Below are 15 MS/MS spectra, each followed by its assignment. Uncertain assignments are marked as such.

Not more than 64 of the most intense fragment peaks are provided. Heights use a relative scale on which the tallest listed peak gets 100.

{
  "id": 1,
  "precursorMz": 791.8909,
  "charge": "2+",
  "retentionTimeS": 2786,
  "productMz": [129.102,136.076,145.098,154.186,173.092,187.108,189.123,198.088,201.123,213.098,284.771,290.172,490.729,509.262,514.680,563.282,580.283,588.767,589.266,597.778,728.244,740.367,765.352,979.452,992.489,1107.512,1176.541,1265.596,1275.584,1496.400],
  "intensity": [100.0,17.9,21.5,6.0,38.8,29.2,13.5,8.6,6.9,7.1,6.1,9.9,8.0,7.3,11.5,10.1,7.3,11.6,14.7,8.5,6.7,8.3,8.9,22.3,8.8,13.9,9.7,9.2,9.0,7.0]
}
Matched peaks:
- y2 +AV, 189.123
- y3 +T, 290.172
- b5, 563.282
- b10, 979.452
- b11 +Q, 1107.512
- b12^2 +S, 597.778
- b12-H2O, 1176.541
- b12-H2O^2, 588.767
- b12-NH3^2, 589.266
- b13-H2O, 1275.584
- a2, 187.108
- immonium Y, 136.076
Peptide: DVKYGSGSGQQSVTAV 90%
Elemental formula: C66H107N19O26

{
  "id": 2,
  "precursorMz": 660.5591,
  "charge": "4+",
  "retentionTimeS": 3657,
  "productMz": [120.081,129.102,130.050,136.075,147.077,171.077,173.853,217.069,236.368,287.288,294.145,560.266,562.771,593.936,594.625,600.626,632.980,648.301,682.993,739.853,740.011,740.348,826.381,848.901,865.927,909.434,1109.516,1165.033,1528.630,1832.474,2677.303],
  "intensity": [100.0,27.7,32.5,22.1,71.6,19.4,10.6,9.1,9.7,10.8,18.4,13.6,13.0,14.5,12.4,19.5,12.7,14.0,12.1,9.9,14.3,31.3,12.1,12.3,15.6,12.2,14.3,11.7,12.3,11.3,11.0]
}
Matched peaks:
- y1 +Q, 147.077
- y2 +F, 294.145
- b16^2, 865.927
- b17^2 +S, 909.434
- b21^2, 1109.516
- b21^3, 740.011
- y1-NH3, 130.050
- b22-NH3^2, 1165.033
- immonium F, 120.081
- b21^3 M+1, 740.348
Peptide: DSKSSPVQQLHTPHTSSPMGDQFQ 60%; alternatively other 40%

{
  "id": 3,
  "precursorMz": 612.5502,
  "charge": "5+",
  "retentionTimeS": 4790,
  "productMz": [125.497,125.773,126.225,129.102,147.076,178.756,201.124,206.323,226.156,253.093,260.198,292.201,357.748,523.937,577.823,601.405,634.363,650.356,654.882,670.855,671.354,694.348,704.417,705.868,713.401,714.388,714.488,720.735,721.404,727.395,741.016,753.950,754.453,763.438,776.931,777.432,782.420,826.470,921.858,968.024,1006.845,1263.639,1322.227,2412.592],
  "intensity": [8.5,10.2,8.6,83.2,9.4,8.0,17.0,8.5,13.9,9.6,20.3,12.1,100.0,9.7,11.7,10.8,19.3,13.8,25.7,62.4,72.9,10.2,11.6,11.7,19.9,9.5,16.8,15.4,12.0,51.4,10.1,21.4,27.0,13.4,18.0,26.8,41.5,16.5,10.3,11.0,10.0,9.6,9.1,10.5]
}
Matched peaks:
- y2 +KL, 260.198
- y6, 714.488
- y6^2, 357.748
- y11^2, 654.882
- y12^2 +V, 704.417
- y13^2 +V, 753.950
- b12^2, 670.855
- b13^2 +L, 727.395
- b14^2 +V, 776.931
- b15^2 +V, 826.470
- b21^3, 782.420
- internal VT, 201.124
- internal PK, 226.156
- b12^2 M+1, 671.354
- y13^2 M+1, 754.453
- b14^2 M+1, 777.432
Peptide: DAPKGIPERYVNLVVVTSKYDPKTKKL 90%
Elemental formula: C140H232N36O40

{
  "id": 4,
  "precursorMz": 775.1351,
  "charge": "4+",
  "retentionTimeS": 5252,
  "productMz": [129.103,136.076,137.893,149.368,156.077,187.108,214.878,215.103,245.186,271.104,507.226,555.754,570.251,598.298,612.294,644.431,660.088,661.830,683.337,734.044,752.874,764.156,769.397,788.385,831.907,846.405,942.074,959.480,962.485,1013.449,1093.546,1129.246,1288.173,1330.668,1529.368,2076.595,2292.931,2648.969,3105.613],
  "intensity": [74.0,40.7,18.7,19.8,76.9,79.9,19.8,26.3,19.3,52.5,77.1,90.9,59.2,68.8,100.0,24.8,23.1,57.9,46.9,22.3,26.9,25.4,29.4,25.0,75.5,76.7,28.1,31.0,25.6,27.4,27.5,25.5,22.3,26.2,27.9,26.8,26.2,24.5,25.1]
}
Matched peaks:
- y1 +H, 156.077
- y2 +D, 271.104
- y5 +GEI, 570.251
- y6 +L, 683.337
- y7 +Y, 846.405
- y8 +L, 959.480
- y11 +DKQ, 1330.668
- y13^2 +SS, 752.874
- y14^2 +A, 788.385
- y15^2 +S, 831.907
- b2 +DV, 215.103
- b8, 1013.449
- b8^2, 507.226
- b9^2 +P, 555.754
- b10^2 +I, 612.294
- b11^2 +V, 661.830
- a2, 187.108
- immonium Y, 136.076
Peptide: DVDFHRNEPIVLSASSDKQLYLGEIDH 99%
Elemental formula: C136H209N37O46

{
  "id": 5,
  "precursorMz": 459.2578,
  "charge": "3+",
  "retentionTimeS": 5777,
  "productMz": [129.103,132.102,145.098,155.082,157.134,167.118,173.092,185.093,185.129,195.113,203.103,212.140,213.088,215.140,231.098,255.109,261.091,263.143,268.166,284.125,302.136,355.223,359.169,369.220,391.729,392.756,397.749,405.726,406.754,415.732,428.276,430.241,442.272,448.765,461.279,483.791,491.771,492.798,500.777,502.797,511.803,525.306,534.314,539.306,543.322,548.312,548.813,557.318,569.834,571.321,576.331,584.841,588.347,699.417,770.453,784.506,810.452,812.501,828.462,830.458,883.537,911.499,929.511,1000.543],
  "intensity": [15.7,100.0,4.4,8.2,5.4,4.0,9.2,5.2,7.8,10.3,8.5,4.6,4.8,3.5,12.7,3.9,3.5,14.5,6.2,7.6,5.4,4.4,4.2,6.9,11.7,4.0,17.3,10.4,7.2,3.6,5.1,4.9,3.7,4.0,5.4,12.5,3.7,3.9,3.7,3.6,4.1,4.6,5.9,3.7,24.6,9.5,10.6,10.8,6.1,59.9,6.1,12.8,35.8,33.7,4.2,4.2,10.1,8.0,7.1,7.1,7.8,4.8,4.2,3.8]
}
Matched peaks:
- y1 +L, 132.102
- y2 +M, 263.143
- b3 +DRS, 359.169
- b5 +VL, 571.321
- b6 +K, 699.417
- b7 +I, 812.501
- b7^2, 406.754
- b8 +A, 883.537
- b8^2, 442.272
- b9^2 +T, 492.798
- b10^2 +E, 557.318
- b2-NH3, 255.109
- b7-H2O^2, 397.749
- b9-H2O^2, 483.791
- b10-H2O^2, 548.312
- a7, 784.506
- internal AT-CO, 145.098
- internal AT-H2O, 155.082
- internal IA-CO, 157.134
- internal AT, 173.092
- internal IA, 185.129
- internal TE-CO, 203.103
- internal TE-H2O, 213.088
- internal TE, 231.098
- internal EM, 261.091
- internal ATE-H2O, 284.125
- internal ATE, 302.136
- b10-H2O^2 M+1, 548.813
Peptide: DRSVLKIATEML 99%
Elemental formula: C59H106N16O19S

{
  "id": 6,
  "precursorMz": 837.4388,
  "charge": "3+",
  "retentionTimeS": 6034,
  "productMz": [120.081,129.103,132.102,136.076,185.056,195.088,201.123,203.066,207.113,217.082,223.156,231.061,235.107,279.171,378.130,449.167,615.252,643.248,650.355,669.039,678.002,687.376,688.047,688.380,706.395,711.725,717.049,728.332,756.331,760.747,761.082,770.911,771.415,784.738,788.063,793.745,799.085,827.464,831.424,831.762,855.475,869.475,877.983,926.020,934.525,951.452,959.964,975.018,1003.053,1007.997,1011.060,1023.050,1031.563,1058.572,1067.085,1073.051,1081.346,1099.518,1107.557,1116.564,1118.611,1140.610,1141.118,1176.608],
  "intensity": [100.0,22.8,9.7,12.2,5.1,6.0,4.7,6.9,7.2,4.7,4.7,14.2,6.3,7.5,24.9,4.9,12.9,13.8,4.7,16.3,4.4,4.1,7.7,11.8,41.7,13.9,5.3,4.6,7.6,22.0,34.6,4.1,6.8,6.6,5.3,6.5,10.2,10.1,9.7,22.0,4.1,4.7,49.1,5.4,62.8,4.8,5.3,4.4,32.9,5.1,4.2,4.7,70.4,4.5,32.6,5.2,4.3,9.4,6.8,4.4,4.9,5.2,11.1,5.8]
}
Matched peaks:
- y1 +L, 132.102
- y2 +F, 279.171
- y12^2, 706.395
- y13^2 +E, 770.911
- y14^2 +L, 827.464
- y15^2 +T, 877.983
- y16^2 +L, 934.525
- y17^2 +H, 1003.053
- y18^2 +G, 1031.563
- y19^2 +A, 1067.085
- y19^3, 711.725
- y20^2 +F, 1140.610
- y20^3, 760.747
- y21^3 +D, 799.085
- b2 +DD, 231.061
- b3 +F, 378.130
- b4 +A, 449.167
- b6 +GH, 643.248
- b7 +L, 756.331
- b17^2, 959.964
- b19^2 +LI, 1073.051
- b20^2 +S, 1116.564
- y15-NH3^2, 869.475
- y18-NH3^2, 1023.050
- y19-NH3^2, 1058.572
- b17-NH3^2, 951.452
- b18-NH3^2, 1007.997
- b20-H2O^2, 1107.557
- a2, 203.066
- a6, 615.252
- a7, 728.332
- parent-H2O^3, 831.424
- parent-NH3^3, 831.762
- internal GH, 195.088
- internal IS, 201.123
- internal SF-CO, 207.113
- internal SF, 235.107
- immonium F, 120.081
- y20^3 M+1, 761.082
- y13^2 M+1, 771.415
- y20^2 M+1, 1141.118
Peptide: DDFAGHLTLEHRTGPRDLISFL 90%
Elemental formula: C112H172N32O34

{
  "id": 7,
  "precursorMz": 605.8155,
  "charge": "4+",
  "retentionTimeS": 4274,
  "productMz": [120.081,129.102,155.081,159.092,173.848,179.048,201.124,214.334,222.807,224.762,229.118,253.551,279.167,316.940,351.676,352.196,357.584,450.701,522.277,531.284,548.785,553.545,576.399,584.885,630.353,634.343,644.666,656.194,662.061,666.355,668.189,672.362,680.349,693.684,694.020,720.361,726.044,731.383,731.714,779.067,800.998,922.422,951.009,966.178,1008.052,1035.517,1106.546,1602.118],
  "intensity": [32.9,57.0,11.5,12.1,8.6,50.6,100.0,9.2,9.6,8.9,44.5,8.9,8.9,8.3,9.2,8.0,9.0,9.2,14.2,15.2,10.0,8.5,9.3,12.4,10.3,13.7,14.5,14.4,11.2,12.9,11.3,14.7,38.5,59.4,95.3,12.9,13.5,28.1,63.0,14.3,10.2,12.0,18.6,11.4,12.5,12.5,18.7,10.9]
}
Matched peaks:
- y1 +C(cam), 179.048
- y7, 922.422
- y8 +I, 1035.517
- y9 +A, 1106.546
- y12^2 +PGV, 680.349
- y16^3, 644.666
- y17^3 +F, 693.684
- y18^3 +I, 731.383
- y18^4, 548.785
- b2 +DL, 229.118
- b8^2, 531.284
- b8-H2O^2, 522.277
- a2, 201.124
- internal PG, 155.081
- immonium F, 120.081
- y17^3 M+1, 694.020
- y18^3 M+1, 731.714
Peptide: DLIFC(cam)RKQPGVAIGRLC(cam)EKC(cam) 90%
Elemental formula: C103H174N32O29S3

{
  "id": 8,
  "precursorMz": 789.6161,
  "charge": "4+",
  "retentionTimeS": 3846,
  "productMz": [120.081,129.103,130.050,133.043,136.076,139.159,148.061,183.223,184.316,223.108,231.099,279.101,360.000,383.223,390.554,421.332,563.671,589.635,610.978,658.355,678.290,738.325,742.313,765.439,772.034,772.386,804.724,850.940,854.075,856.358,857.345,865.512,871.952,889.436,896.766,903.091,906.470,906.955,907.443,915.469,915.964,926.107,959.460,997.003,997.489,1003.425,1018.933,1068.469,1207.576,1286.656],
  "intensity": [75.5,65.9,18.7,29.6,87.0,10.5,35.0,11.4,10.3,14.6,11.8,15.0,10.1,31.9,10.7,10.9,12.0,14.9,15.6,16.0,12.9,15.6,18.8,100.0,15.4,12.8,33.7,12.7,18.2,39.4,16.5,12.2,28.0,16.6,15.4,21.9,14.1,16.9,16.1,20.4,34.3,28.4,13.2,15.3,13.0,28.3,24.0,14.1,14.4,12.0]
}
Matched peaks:
- y1 +E, 148.061
- y2 +M, 279.101
- y6, 742.313
- y7 +N, 856.358
- y8 +F, 1003.425
- b11^2, 658.355
- b15^2, 871.952
- b16^2 +S, 915.469
- b17^2 +Y, 997.003
- b20^2 +C(cam)FN, 1207.576
- b23^3 +M(ox)KS, 926.107
- y1-H2O, 130.050
- b16-H2O^2, 906.470
- b16-NH3^2, 906.955
- internal ET, 231.099
- immonium F, 120.081
- immonium C(cam), 133.043
- immonium Y, 136.076
- b16^2 M+1, 915.964
Peptide: DEKQKETIQSKNALESYC(cam)FNM(ox)KSTME 75%; alternatively DEKQKETIQSKNALESYC(cam)FNMKSTM(ox)E 15%
The fragments leave the site open.

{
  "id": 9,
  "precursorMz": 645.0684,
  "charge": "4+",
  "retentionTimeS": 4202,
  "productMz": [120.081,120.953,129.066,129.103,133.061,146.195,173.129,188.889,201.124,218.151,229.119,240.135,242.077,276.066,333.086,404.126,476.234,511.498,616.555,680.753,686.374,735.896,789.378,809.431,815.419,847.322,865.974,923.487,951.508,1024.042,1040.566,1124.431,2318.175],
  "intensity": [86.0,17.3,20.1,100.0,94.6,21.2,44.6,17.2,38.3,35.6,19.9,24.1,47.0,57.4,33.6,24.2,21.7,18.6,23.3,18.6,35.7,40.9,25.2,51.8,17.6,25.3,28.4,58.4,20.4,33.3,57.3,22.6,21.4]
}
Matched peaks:
- y2 +KA, 218.151
- y4 +EE, 476.234
- y6 +PI, 686.374
- y7 +E, 815.419
- y9 +PK, 1040.566
- y13^2, 735.896
- y14^2 +F, 809.431
- y15^2 +L, 865.974
- y16^2 +D, 923.487
- b2 +DC(cam), 276.066
- b3 +G, 333.086
- b4 +A, 404.126
- b8, 847.322
- y2-NH3, 201.124
- internal GA, 129.066
- internal ID, 229.119
- immonium F, 120.081
Peptide: DC(cam)GAQSIDLFSNTKPKEPIEEKA 99%
Elemental formula: C110H177N29O40S

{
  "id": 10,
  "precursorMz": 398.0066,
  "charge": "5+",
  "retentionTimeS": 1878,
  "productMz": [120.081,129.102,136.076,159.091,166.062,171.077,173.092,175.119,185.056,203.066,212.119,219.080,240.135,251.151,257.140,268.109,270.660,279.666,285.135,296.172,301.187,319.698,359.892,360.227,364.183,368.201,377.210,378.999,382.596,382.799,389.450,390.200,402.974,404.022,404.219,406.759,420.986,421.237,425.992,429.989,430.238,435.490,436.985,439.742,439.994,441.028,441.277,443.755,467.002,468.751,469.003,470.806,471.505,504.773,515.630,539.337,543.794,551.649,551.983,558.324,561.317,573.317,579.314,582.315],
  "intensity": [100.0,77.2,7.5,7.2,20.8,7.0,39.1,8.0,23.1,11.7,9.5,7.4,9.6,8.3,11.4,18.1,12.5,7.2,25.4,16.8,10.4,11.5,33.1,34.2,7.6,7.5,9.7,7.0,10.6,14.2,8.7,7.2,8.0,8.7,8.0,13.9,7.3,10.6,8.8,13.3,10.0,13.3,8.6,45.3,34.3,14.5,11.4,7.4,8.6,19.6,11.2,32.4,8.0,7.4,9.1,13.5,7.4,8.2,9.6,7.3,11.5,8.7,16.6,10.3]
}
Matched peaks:
- y2 +PG, 173.092
- y3 +K, 301.187
- y5 +EK, 558.324
- y5^2, 279.666
- y8^2 +AKE, 443.755
- y8^3, 296.172
- y10^2 +AE, 543.794
- y11^2 +A, 579.314
- y5-H2O^2, 270.660
- a2, 203.066
- immonium W, 159.091
Peptide: DDGWRAKAAEAKEEKKPG 90%
Elemental formula: C85H136N26O29

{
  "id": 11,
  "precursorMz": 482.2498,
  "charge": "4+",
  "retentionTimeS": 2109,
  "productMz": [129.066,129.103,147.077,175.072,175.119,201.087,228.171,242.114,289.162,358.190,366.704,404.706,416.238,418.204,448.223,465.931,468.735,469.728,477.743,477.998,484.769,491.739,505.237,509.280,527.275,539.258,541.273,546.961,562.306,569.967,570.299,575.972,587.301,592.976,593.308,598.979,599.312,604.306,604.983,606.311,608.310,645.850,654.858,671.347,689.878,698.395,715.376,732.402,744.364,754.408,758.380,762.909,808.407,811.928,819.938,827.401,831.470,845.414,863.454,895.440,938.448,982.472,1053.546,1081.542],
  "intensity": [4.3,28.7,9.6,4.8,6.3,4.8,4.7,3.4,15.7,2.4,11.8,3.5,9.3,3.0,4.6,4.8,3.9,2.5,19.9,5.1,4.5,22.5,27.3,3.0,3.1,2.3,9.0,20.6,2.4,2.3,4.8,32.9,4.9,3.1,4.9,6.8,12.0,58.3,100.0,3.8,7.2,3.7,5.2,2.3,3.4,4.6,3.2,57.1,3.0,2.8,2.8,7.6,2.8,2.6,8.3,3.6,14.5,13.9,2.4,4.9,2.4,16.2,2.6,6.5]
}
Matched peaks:
- y1 +R, 175.119
- y2 +N, 289.162
- y3 +E, 418.204
- y4 +S, 505.237
- y5 +V, 604.306
- y6 +K, 732.402
- y6^2, 366.704
- y7 +V, 831.470
- y7^2, 416.238
- y8^2 +H, 484.769
- y12^2, 698.395
- y12^3, 465.931
- y13^2 +E, 762.909
- y14^2 +N, 819.938
- y14^3, 546.961
- y15^2 +S, 863.454
- y15^3, 575.972
- y16^3 +S, 604.983
- b2 +(ac)-AS, 201.087
- y6-NH3, 715.376
- y6-NH3^2, 358.190
- y12-NH3^2, 689.878
- y13-NH3^2, 754.408
- b10-H2O^2, 539.258
- parent-H2O^4, 477.743
- parent-NH3^4, 477.998
- internal SS-CO, 147.077
- internal SS, 175.072
- internal VK, 228.171
Peptide: (ac)-ASSNEARVTHVKVSENR 99%
Elemental formula: C78H132N28O29

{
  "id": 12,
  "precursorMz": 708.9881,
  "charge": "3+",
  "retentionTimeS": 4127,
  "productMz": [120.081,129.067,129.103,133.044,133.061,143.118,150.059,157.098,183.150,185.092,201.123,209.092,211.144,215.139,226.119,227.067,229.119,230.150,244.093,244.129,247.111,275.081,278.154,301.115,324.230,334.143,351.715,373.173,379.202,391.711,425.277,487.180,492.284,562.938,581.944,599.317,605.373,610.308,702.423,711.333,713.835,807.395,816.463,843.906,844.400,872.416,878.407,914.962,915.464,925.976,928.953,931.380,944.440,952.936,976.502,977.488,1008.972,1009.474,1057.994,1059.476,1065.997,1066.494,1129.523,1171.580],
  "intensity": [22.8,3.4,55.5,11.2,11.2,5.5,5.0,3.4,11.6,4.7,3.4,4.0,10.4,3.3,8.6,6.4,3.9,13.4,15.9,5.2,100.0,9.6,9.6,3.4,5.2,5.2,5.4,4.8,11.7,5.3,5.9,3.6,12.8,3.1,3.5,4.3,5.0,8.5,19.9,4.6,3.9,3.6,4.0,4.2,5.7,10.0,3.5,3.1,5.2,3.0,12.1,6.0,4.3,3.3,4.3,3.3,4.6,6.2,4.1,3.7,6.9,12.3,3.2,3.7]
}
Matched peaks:
- y1 +M, 150.059
- y2 +P, 247.111
- y3 +S, 334.143
- b2 +DQ, 244.093
- b3 +G, 301.115
- b5 +GE, 487.180
- b11, 1129.523
- b2-NH3, 227.067
- immonium F, 120.081
Peptide: DQGGEQSLKEGGVGASGFSSPM 90%
Elemental formula: C87H137N25O35S

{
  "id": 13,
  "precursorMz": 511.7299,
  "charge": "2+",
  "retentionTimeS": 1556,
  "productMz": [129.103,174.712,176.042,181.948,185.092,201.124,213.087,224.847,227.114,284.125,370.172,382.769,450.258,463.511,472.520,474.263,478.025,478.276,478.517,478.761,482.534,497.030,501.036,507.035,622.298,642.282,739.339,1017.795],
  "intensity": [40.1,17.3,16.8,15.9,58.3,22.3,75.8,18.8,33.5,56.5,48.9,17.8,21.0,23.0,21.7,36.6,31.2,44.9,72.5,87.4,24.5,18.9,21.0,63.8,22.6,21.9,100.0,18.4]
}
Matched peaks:
- y2 +HA, 227.114
- y7, 642.282
- y8 +P, 739.339
- y8^2, 370.172
- b2 +DP, 213.087
- b3 +A, 284.125
- a2, 185.092
Peptide: DPAPDAASAHA 90%
Elemental formula: C42H63N13O17

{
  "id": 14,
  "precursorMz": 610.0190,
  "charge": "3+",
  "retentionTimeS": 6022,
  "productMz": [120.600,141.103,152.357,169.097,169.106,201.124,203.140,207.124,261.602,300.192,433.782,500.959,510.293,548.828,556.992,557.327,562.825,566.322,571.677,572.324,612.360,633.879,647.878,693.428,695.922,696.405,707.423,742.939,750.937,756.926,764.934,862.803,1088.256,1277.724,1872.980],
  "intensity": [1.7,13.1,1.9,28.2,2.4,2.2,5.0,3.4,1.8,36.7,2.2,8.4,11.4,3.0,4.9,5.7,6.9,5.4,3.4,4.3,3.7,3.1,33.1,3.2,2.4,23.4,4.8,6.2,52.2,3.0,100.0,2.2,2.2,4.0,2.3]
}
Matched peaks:
- y2 +AL, 203.140
- y3 +P, 300.192
- y15^3, 571.677
- b7^2, 433.782
- b9^2 +EE, 562.825
- b10^2 +V, 612.360
- b11^2 +A, 647.878
- b12^2 +P, 696.405
- b13^2 +H, 764.934
- b6-NH3, 693.428
- b11-NH3, 1277.724
- a2, 201.124
- internal AP-CO, 141.103
- internal AP, 169.097
Peptide: DLLRVLREEVAPHPAL 90%
Elemental formula: C82H138N24O23

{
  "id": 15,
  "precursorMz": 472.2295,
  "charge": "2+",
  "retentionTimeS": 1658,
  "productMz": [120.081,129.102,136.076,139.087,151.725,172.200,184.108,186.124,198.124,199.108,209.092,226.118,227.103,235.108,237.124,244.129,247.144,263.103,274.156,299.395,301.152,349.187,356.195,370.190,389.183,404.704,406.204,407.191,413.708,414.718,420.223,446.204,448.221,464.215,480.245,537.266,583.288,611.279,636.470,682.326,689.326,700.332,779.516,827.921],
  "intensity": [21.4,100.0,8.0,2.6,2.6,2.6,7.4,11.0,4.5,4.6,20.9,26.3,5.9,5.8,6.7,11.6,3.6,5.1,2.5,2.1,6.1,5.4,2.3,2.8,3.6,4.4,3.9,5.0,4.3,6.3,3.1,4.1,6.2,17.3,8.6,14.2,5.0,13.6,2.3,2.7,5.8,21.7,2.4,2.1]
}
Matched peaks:
- y2 +FA, 237.124
- y4 +KD, 480.245
- y5 +G, 537.266
- y6 +Y, 700.332
- y7^2 +K, 414.718
- b2 +DK, 244.129
- b3 +Y, 407.191
- b4 +G, 464.215
- y6-H2O, 682.326
- y7-NH3^2, 406.204
- b2-H2O, 226.118
- b2-NH3, 227.103
- b3-H2O, 389.183
- b4-H2O, 446.204
- b6-H2O, 689.326
- internal GK, 186.124
- internal DF-CO, 235.108
- internal DF, 263.103
- internal GKD, 301.152
- internal KYG, 349.187
- internal GKDF, 448.221
- immonium F, 120.081
- immonium Y, 136.076
Peptide: DKYGKDFA 99%
Elemental formula: C43H62N10O14

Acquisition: The origin of the sample is Trichoplusia ni. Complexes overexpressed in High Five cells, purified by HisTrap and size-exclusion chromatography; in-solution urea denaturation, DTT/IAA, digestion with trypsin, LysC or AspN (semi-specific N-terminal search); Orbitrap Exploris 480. Digest: Asp-N. Instrument = Orbitrap Exploris 480; fragmentation = HCD.